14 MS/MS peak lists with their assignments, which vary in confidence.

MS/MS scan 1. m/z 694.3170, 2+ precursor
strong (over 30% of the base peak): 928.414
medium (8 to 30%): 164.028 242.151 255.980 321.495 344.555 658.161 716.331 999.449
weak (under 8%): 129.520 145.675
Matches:
1. IQM(ox)APDSGGQPDR: 90%
Intensity explained: 67%
Fragment ions:
928.414  y9
716.331  y7
242.151  b2
999.449  y10

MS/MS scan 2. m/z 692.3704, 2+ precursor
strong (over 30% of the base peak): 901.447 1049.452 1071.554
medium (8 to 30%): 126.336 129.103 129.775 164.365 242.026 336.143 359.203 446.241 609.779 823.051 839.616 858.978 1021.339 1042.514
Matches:
1. LAQGINNNLSPSR: 90%
Intensity explained: 47%
Fragment ions:
1071.554  y10
901.447  y8
359.203  y3
446.241  y4

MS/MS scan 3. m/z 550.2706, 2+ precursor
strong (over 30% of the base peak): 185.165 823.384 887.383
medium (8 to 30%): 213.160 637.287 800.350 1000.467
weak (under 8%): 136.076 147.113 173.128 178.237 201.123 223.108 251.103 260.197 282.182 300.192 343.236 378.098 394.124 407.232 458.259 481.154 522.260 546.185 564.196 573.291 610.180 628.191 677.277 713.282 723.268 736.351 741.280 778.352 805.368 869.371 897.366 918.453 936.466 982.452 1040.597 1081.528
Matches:
1. VLSYDDM(ox)LK: 99%
Intensity explained: 92%
Fragment ions:
887.383  y7
823.384  y7-CH4SO
185.165  a2
213.160  b2
800.350  y6
1000.467  y8
637.287  y5
936.466  y8-CH4SO
736.351  y6-CH4SO
522.260  y4
223.108  int. SY-CO
982.452  y8-H2O
573.291  y5-CH4SO
407.232  y3
869.371  y7-H2O
300.192  b3
458.259  y4-CH4SO
201.123  int. LS
260.197  y2
136.076  Y immonium
343.236  y3-CH4SO
251.103  int. SY
481.154  int. SYDD
147.113  y1
282.182  b3-H2O
378.098  int. DDM(ox)
173.128  int. LS-CO
394.124  int. YDD

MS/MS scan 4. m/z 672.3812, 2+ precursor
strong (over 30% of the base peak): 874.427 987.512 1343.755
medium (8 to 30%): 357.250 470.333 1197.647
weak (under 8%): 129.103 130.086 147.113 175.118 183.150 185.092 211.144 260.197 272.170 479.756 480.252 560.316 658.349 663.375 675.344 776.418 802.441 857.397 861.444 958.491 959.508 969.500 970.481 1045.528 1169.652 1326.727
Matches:
1. RALSTETDLPLK: 90%
Intensity explained: 90%
Fragment ions:
1343.755  p
874.427  b8
987.512  b9
357.250  y3
470.333  y4
1197.647  b11
147.113  y1
1169.652  y11-H2O
183.150  int. LP-CO
211.144  int. LP
129.103  y1-H2O
857.397  b8-NH3
130.086  y1-NH3
658.349  b6
260.197  y2
663.375  p-H2O²⁺
969.500  b9-H2O
970.481  b9-NH3

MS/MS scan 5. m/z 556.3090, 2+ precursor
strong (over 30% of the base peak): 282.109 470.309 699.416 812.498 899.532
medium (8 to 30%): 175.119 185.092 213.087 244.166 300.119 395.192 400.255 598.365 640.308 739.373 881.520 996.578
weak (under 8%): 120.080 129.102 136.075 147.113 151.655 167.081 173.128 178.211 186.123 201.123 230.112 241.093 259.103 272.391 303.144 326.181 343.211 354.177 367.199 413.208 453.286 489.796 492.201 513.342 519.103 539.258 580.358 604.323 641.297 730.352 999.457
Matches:
1. DPSLTQPVVR: 99%
Intensity explained: 74%
Fragment ions:
699.416  y6
899.532  y8
470.309  y4
282.109  b3-H2O
812.498  y7
598.365  y5
300.119  b3
185.092  a2
881.520  y8-H2O
213.087  b2
395.192  b4-H2O
996.578  y9
175.119  y1
173.128  int. SL-CO
230.112  int. TQ
489.796  y9-H2O²⁺
413.208  b4
453.286  y4-NH3
201.123  int. SL

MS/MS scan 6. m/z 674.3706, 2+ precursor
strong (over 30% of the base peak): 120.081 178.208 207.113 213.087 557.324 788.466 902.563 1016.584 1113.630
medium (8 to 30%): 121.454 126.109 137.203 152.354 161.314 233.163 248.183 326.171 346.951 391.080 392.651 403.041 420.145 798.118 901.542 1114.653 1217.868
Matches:
1. SFPDIIQLMGVK: 90%
Intensity explained: 57%
Fragment ions:
207.113  a2
1113.630  y10
213.087  int. PD
1016.584  y9
788.466  y7
557.324  y10²⁺
120.081  F immonium
901.542  y8
326.171  int. PDI

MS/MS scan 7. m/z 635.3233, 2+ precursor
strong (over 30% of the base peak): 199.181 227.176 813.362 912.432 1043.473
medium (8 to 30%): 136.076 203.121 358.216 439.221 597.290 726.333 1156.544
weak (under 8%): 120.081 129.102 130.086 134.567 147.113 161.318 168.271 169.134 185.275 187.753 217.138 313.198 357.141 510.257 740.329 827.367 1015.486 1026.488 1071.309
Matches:
1. ILMVSESAYEK: 99%
Intensity explained: 85%
Fragment ions:
1043.473  y9
813.362  y7
199.181  a2
912.432  y8
227.176  b2
597.290  y5
726.333  y6
439.221  y3
358.216  b3
136.076  Y immonium
147.113  y1
510.257  y4
129.102  y1-H2O
130.086  y1-NH3

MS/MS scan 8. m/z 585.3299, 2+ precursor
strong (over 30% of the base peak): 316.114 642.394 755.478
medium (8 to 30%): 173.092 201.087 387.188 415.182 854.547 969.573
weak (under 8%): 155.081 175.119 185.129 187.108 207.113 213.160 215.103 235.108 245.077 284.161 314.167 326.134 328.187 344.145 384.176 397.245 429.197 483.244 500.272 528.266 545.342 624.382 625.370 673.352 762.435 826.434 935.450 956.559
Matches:
1. AEDVLPSVLAR: 99%
Intensity explained: 91%
Fragment ions:
642.394  y6
755.478  y7
316.114  b3
969.573  y9
387.188  a4
415.182  b4
854.547  y8
201.087  b2
173.092  a2
187.108  int. SV
500.272  a5
245.077  int. ED
625.370  y6-NH3
545.342  y5
175.119  y1
344.145  int. EDV
215.103  int. DV
328.187  int. DVL
528.266  b5
624.382  y6-H2O
185.129  int. LA
397.245  int. VLPS
284.161  int. PSV
326.134  int. EDV-H2O
213.160  int. VL

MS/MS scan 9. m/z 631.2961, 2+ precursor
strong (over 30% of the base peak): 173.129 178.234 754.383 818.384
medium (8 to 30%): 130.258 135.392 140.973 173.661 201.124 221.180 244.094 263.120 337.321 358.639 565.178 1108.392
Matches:
1. SLNEPTSM(ox)NPR: 60%
2. other: 40%
Fragment ions:
818.384  y7
754.383  y7-CH4SO
173.129  a2
201.124  b2

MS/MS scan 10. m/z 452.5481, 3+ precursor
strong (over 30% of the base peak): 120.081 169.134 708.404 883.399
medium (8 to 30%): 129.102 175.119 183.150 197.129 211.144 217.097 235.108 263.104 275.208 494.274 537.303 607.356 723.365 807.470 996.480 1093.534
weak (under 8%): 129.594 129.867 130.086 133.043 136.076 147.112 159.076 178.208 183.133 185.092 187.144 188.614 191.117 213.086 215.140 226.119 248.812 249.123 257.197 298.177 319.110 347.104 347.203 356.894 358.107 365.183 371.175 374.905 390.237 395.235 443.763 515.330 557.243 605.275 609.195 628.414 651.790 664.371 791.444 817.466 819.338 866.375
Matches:
1. FDPLC(cam)GEFDKK: 99%
Intensity explained: 43%
Fragment ions:
120.081  F immonium
883.399  y7
996.480  y8
235.108  a2
1093.534  y9
723.365  y6
275.208  y2
129.102  y1-H2O
263.104  b2
537.303  y4
347.104  int. C(cam)GE
819.338  b7
147.112  y1
371.175  int. PLC(cam)
365.183  y9³⁺
133.043  C(cam) immonium
866.375  y7-NH3
557.243  int. PLC(cam)GE
129.594  y2-NH3²⁺
130.086  y1-NH3
390.237  y3
257.197  y2-H2O
605.275  b10²⁺

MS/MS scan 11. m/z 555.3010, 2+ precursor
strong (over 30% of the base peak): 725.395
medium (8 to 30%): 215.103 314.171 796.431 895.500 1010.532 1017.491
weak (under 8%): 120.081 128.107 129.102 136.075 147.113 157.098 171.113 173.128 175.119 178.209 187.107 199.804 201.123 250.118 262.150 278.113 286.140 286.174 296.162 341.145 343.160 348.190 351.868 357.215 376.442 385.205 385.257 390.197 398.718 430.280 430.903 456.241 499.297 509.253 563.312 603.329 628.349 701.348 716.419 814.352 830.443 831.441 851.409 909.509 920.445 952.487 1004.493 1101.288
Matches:
1. VDVAPENPLR: 99%
Intensity explained: 70%
Fragment ions:
725.395  y6
796.431  y7
314.171  b3
215.103  b2
895.500  y8
1010.532  y9
187.107  a2
499.297  y4
175.119  y1
286.140  int. DVA
398.718  y7²⁺
385.205  b4
385.257  y3
171.113  int. VA
341.145  int. PEN
286.174  a3
296.162  b3-H2O
357.215  a4

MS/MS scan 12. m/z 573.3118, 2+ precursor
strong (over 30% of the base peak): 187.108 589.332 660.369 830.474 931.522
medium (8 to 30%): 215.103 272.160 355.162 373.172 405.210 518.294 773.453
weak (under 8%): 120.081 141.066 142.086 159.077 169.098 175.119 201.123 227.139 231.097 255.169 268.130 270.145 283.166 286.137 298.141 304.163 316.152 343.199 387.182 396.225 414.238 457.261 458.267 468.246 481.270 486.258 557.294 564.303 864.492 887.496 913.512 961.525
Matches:
1. DVTGLAALTER: 99%
Intensity explained: 93%
Fragment ions:
660.369  y6
931.522  y9
830.474  y8
187.108  a2
589.332  y5
215.103  b2
773.453  y7
518.294  y4
355.162  b4-H2O
405.210  y3
272.160  int. TGL
373.172  b4
175.119  y1
316.152  b3
159.077  int. TG
343.199  int. TGLA
298.141  b3-H2O
304.163  y2
486.258  b5
564.303  p-H2O²⁺
468.246  b5-H2O
457.261  y9-H2O²⁺
913.512  y9-H2O
141.066  int. TG-H2O
557.294  b6
231.097  int. TE
201.123  int. VT

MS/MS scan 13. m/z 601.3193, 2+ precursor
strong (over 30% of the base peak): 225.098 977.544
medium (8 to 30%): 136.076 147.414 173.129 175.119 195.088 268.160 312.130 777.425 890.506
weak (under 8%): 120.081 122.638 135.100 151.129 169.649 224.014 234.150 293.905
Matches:
1. SHSILGEGFVR: 90%
Intensity explained: 67%
Fragment ions:
977.544  y9
225.098  b2
175.119  y1
890.506  y8
777.425  y7
312.130  b3
120.081  F immonium

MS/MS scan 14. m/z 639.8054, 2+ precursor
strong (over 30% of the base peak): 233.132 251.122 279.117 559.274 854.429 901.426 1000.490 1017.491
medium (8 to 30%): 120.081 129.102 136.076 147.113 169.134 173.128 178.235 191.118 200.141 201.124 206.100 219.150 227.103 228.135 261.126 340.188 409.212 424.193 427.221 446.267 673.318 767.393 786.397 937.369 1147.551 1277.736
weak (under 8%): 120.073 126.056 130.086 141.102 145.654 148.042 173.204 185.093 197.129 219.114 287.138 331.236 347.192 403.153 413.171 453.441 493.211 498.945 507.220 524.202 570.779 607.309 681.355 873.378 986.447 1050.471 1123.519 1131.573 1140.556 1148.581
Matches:
1. MFVDLNPDAEK: 99%
Intensity explained: 48%
Fragment ions:
251.122  a2
1000.490  y9
901.426  y8
559.274  y5
279.117  b2
120.081  F immonium
786.397  y7
673.318  y6
200.141  int. LN-CO
147.113  y1
228.135  int. LN
1147.551  y10
129.102  y1-H2O
130.086  y1-NH3
493.211  b4
347.192  y3

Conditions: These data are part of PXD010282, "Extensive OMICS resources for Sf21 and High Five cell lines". Organisms in this study: Spodoptera frugiperda and Trichoplusia ni. The digestion used trypsin. Charge deconvolution was applied to those fragments whose charge was readable.